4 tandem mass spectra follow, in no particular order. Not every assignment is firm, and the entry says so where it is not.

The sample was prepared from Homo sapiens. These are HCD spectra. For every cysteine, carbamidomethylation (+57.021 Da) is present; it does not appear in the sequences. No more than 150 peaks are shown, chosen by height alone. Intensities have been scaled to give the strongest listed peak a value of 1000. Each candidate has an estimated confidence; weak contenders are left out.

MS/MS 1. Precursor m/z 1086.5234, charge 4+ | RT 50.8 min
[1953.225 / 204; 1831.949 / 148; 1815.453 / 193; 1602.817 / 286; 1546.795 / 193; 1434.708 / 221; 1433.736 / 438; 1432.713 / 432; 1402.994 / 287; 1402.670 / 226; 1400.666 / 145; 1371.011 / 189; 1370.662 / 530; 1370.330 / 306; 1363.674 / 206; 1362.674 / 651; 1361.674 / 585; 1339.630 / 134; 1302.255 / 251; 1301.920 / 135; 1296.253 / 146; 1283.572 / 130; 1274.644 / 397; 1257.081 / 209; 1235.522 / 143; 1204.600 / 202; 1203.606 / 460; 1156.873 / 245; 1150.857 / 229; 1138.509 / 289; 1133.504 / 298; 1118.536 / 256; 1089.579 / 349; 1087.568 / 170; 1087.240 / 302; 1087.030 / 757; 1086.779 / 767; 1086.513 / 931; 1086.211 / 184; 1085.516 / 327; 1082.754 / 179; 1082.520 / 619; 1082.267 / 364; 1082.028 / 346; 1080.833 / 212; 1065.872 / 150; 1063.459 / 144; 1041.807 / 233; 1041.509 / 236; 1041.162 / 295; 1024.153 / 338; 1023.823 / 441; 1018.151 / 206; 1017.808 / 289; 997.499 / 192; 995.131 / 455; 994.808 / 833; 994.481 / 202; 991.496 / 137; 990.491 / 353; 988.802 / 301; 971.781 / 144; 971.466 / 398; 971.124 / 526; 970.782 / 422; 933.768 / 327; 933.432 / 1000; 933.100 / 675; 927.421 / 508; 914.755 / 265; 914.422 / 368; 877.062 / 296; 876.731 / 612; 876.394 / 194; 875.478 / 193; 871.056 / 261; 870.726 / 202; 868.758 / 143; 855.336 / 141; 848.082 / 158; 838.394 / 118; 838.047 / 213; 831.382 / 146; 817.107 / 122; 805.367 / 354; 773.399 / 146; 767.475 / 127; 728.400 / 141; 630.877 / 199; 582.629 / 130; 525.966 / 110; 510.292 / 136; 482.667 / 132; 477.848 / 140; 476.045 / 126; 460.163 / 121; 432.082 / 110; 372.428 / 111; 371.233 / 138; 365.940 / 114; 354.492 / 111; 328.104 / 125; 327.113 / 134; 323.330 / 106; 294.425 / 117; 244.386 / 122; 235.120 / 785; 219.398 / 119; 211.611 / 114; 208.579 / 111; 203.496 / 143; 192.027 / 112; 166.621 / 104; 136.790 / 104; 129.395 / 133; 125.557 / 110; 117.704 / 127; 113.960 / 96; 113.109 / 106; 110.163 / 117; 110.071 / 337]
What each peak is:
510.292	y4
728.400	y6
875.478	y7
990.491	y8
1089.579	y9
1203.606	y10
1274.644	y11
1361.674	y12
1432.713	y13
773.399	y14^2+
1602.817	y15
235.120	b2
1133.504	b10
1138.509	b20^2+
838.047	b22^3+
876.394	b23^3+
933.100	b25^3+
970.782	b26^3+
994.481	b27^3+
1082.028	precursor-NH3^4+
110.071	imm(H)
876.731	b23^3+ M+1
877.062	b23^3+ M+2
933.432	b25^3+ M+1
933.768	b25^3+ M+2
971.124	b26^3+ M+1
971.466	b26^3+ M+2
991.496	y8 M+1
994.808	b27^3+ M+1
1204.600	y10 M+1
1362.674	y12 M+1
1363.674	y12 M+2
Proposed sequence: HPNSPLDEENLTQENQDRGTHVDLGLASANVDFAFSLYK with an M+1 precursor (confidence 80%) / HPNSPLDEENLTQEN[Deamidated]QDRGTHVDLGLASANVDFAFSLYK (confidence 5%)
Protein match: Alpha-1-antichymotrypsin (SERPINA3, P01011)

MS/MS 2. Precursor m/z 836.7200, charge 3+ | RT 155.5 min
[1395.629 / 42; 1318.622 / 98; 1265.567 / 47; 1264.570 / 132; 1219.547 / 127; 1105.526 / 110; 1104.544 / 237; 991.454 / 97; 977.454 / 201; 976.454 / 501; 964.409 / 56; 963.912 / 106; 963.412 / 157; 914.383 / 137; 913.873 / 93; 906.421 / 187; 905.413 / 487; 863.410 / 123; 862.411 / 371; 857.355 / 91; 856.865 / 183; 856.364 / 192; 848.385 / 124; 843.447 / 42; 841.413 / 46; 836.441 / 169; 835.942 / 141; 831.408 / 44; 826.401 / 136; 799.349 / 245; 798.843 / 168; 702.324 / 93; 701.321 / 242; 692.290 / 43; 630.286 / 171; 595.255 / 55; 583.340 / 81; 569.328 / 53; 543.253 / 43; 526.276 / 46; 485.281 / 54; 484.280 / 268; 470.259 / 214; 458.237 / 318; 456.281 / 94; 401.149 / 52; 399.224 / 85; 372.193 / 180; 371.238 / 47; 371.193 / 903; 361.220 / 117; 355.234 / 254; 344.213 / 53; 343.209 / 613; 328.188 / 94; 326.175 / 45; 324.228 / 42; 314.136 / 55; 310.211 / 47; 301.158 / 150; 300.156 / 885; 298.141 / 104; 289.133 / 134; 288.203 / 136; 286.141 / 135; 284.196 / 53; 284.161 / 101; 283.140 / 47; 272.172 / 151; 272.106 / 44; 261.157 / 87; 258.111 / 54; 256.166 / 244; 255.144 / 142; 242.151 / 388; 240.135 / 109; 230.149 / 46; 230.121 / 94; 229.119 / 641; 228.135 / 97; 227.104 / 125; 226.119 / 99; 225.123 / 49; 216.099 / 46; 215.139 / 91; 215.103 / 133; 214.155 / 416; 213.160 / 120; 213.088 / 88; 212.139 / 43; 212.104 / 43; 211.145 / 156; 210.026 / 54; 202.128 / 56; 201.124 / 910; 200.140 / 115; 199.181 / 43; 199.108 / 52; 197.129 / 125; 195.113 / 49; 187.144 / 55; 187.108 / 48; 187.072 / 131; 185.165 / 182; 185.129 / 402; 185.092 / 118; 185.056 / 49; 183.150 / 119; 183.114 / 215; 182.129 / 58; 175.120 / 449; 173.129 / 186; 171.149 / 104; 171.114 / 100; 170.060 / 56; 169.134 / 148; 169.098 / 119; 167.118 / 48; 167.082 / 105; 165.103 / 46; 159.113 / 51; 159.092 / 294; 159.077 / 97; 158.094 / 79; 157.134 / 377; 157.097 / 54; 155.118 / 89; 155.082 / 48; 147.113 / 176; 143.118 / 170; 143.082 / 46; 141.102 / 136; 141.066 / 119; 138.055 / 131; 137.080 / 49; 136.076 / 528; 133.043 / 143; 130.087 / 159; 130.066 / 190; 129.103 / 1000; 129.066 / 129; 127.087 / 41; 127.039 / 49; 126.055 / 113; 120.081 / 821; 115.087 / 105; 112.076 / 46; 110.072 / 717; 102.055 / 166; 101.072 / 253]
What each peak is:
175.120	y1
272.172	y2
343.209	y3
458.237	y4
630.286	y6
701.321	y7
848.385	y8
905.413	y9
976.454	y10
1104.544	y11
1264.570	y12
1395.629	y13
798.843	y16^2+
856.364	y17^2+
913.873	y18^2+
963.412	y19^2+
229.119	b2
300.156	b3
371.193	b4
484.280	b5
583.340	b6
158.094	y1-NH3
255.144	y2-NH3
201.124	a2
456.281	a5
101.072	int(AG-CO)
115.087	int(AA-CO)
129.066	int(AG)
141.102	int(AP-CO)
143.082	int(AA)
157.134	int(IA-CO)
159.077	int(DA-CO)
169.098	int(AP)
185.129	int(IA)
185.165	int(LV-CO)
187.072	int(DA)
187.108	int(VD-CO)
200.140	int(KA)
213.160	int(LV)
215.103	int(VD)
256.166	int(IAA)
284.196	int(ALV)
289.133	int(CK)
355.234	int(AALV)
120.081	imm(F)
133.043	imm(C(cam))
202.128	a2 M+1
230.121	b2 M+1
301.158	b3 M+1
344.213	y3 M+1
372.193	b4 M+1
485.281	b5 M+1
702.324	y7 M+1
799.349	y16^2+ M+1
856.865	y17^2+ M+1
906.421	y9 M+1
963.912	y19^2+ M+1
964.409	y19^2+ M+2
977.454	y10 M+1
1265.567	y12 M+1
Proposed sequence: DIAALVVDN[Deamidated]GSGMCKAGFAGDDAPR (confidence 99%)
Intensity explained: 55% | Protein match: Actin, cytoplasmic 1 (ACTB, P60709)

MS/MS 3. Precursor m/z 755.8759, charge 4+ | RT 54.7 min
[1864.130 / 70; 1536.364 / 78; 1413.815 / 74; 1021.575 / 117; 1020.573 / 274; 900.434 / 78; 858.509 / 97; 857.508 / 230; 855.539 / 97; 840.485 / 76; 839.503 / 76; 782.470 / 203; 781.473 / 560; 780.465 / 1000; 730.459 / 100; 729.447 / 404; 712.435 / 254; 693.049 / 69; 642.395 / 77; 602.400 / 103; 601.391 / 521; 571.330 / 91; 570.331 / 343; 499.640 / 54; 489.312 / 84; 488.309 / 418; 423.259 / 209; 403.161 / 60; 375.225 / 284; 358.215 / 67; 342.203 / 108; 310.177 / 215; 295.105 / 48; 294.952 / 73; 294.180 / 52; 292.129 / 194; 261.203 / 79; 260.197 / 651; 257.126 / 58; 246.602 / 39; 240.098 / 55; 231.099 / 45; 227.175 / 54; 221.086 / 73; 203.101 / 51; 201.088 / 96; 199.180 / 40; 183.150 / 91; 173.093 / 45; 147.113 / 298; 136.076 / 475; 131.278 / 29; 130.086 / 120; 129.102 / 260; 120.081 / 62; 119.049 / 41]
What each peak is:
147.113	y1
260.197	y2
375.225	y3
488.309	y4
601.391	y5
729.447	y6
857.508	y7
1020.573	y8
129.102	y1-H2O
130.086	y1-NH3
839.503	y7-H2O
840.485	y7-NH3
173.093	int(AE-CO)
199.180	int(LL-CO)
201.088	int(AE)
203.101	int(ET-CO)
227.175	int(LL)
231.099	int(ET)
257.126	int(QQ)
292.129	int(YQ)
342.203	int(LLD)
136.076	imm(Y)
261.203	y2 M+1
489.312	y4 M+1
602.400	y5 M+1
858.509	y7 M+1
1021.575	y8 M+1
Proposed sequence: [Acetyl]-EQLQQIRAETECQNTEYQQLLDIK (confidence 90%)
Intensity explained: 55% | Protein match: Keratin, type I cytoskeletal 10 (KRT10, P13645)

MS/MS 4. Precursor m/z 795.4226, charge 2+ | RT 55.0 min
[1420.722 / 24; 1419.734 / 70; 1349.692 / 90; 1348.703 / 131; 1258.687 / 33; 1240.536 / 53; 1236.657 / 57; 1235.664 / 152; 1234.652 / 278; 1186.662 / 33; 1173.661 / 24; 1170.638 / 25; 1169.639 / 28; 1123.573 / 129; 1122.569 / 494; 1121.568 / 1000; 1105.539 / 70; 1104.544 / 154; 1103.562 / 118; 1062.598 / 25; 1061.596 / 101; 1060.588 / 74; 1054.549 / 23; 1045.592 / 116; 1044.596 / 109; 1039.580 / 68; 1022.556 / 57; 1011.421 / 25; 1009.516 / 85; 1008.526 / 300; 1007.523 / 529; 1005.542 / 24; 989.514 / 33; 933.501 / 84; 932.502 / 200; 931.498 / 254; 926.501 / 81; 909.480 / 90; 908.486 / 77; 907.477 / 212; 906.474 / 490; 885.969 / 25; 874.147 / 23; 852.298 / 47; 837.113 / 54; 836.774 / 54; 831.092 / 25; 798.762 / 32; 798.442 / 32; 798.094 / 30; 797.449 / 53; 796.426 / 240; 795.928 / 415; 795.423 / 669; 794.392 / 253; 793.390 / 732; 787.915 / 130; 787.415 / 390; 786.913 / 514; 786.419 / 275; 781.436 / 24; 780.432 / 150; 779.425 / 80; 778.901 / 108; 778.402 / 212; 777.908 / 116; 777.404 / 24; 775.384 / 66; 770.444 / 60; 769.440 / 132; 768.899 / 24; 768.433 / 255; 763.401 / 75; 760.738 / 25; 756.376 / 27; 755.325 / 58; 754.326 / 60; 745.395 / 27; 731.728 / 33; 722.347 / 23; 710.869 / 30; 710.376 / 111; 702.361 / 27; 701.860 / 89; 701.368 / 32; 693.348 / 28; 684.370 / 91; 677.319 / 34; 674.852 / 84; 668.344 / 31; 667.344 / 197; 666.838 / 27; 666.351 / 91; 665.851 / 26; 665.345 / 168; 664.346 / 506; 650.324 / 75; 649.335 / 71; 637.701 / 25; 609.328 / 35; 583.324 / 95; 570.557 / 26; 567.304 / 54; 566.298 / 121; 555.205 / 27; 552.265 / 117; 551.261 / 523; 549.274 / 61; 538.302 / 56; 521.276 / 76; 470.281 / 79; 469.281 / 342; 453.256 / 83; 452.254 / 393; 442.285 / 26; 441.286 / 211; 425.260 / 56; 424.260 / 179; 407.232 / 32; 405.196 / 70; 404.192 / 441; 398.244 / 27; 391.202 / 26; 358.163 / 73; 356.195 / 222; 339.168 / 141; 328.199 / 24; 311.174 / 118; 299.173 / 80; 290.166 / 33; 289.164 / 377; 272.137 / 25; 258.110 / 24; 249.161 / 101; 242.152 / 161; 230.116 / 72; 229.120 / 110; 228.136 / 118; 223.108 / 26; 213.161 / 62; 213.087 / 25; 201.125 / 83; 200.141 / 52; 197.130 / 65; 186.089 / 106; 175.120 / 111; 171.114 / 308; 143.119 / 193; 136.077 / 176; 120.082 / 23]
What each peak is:
175.120	y1
289.164	y2
404.192	y3
551.261	y4
664.346	y5
793.390	y6
906.474	y7
1007.523	y8
1121.568	y9
1234.652	y10
1348.703	y11
674.852	y11^2+
1419.734	y12
710.376	y12^2+
171.114	b2
242.152	b3
356.195	b4
469.281	b5
583.324	b6
684.370	b7
926.501	b9
1039.580	b10
1186.662	b11
272.137	y2-NH3
775.384	y6-H2O
989.514	y8-H2O
1103.562	y9-H2O
1104.544	y9-NH3
701.368	y12-H2O^2+
701.860	y12-NH3^2+
339.168	b4-NH3
452.254	b5-NH3
566.298	b6-NH3
667.344	b7-NH3
780.432	b8-NH3
909.480	b9-NH3
1022.556	b10-NH3
1169.639	b11-NH3
143.119	a2
328.199	a4
441.286	a5
786.419	precursor-H2O^2+
786.913	precursor-NH3^2+
795.423	precursor^2+
186.089	int(AN)
200.141	int(NL-CO)
228.136	int(NL)
299.173	int(LAN)
120.082	imm(F)
290.166	y2 M+1
405.196	y3 M+1
453.256	b5-NH3 M+1
470.281	b5 M+1
552.265	y4 M+1
567.304	b6-NH3 M+1
665.345	y5 M+1
666.351	y5 M+2
668.344	b7-NH3 M+1
702.361	y12-NH3^2+ M+1
781.436	b8-NH3 M+1
787.415	precursor-NH3^2+ M+1
787.915	precursor-NH3^2+ M+2
794.392	y6 M+1
795.928	precursor^2+ M+1
796.426	precursor^2+ M+2
907.477	y7 M+1
908.486	y7 M+2
1008.526	y8 M+1
1105.539	y9-NH3 M+1
1122.569	y9 M+1
1123.573	y9 M+2
1170.638	b11-NH3 M+1
1235.664	y10 M+1
Proposed sequence: GLANLNTLELFDNR (confidence 99%)
Intensity explained: 74% | Protein match: Leucine-rich repeat-containing protein 4C (LRRC4C, Q9HCJ2)